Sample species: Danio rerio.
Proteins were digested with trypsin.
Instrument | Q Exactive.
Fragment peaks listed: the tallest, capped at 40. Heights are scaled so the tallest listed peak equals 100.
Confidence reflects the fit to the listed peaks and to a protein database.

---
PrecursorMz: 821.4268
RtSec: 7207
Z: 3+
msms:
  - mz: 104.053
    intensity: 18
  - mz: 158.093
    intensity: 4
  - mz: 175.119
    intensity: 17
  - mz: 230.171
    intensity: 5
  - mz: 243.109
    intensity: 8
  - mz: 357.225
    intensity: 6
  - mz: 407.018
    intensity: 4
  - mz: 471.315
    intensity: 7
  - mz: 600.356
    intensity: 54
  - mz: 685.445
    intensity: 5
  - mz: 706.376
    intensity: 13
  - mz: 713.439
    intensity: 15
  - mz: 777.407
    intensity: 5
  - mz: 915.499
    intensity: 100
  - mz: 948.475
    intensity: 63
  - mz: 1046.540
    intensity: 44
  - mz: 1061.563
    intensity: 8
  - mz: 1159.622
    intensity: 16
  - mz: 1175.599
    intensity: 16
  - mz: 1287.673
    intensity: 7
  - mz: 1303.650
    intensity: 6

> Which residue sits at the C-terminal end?
R (arginine).

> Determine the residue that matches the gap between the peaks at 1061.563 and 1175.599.
A difference of 114.036 is observed; it matches asparagine (N), residue mass 114.043.

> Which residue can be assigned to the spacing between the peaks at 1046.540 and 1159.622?
A residue mass of 113.084, that of leucine or isoleucine (L/I), matches the observed gap of 113.082.

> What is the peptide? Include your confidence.
(+229.16)-LQEISDMLQNIGNASETTLR (very strong)

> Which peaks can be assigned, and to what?
915.50 b6
948.48 y9
600.36 b3
1046.54 b7
104.05 imm M
175.12 y1
1175.60 y11
1159.62 b8
713.44 b4
706.38 y6
1061.56 y10
243.11 internal QN
471.32 b2
1287.67 b9
1303.65 y12
230.17 cleaved tag
777.41 y7
685.45 a4
158.09 y1-17

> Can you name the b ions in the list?
b2, b3, b4, b6, b7, b8 and b9.

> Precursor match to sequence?
The calculated m/z equals 821.4301; accordingly, the error equals -4.0 ppm.

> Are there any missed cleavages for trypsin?
Zero.